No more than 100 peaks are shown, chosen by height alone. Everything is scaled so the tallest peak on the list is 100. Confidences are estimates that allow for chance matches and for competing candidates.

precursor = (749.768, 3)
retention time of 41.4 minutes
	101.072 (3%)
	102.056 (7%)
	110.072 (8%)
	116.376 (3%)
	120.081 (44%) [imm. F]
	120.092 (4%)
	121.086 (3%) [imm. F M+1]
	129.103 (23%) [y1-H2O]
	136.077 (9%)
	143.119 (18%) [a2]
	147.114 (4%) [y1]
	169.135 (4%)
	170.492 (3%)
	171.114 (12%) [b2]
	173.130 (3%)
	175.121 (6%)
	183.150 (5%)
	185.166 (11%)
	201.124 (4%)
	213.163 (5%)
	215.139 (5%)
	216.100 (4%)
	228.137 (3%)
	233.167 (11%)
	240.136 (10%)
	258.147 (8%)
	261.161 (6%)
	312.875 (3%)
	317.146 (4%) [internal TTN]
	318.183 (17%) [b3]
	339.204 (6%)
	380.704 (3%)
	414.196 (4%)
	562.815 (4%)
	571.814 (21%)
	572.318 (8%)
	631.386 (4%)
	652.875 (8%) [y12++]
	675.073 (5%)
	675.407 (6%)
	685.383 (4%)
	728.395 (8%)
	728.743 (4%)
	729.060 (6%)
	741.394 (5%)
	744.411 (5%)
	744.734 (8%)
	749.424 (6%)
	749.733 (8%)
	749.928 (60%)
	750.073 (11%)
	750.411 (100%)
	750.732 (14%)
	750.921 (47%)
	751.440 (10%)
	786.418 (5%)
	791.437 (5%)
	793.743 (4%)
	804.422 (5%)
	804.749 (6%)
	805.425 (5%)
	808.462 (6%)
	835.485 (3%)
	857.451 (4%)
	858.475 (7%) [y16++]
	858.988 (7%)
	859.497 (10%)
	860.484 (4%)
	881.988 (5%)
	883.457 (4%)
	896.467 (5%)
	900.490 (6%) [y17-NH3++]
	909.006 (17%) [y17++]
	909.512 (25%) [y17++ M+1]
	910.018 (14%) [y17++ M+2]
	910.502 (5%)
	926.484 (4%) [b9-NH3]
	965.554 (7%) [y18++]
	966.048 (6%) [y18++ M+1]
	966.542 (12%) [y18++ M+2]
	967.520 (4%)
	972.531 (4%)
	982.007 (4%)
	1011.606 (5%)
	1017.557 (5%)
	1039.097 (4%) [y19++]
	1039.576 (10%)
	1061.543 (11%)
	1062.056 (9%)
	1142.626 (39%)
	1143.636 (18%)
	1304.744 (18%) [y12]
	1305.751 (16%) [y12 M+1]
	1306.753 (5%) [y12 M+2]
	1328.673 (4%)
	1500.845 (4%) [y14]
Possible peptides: {"GIFITTNPVPIKALVNMSGFK": "90%"}
PTMs: none
Intensity explained: 29%
Cleavages seen: 7 of 20
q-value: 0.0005
Protein match: 4-hydroxy-tetrahydrodipicolinate synthase (dapA, A0A8S0X6H2)
Residues: 246-266
Species: Acididesulfobacillus acetoxydans
Measured neutral mass: 2246.282 Da

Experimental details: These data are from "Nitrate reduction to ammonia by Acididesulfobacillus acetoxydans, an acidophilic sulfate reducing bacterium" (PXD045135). The sample was obtained from Acididesulfobacillus acetoxydans. Experimental condition: strain: DSM 29876; material: cells; medium: anoxic basal medium with glycerol and yeast extract; time: mid-exponential phase; treatment: sulfate as electron acceptor (20 mM sulfate). The proteins had been digested by trypsin. Which instrument and fragmentation? Orbitrap Exploris 480 and HCD.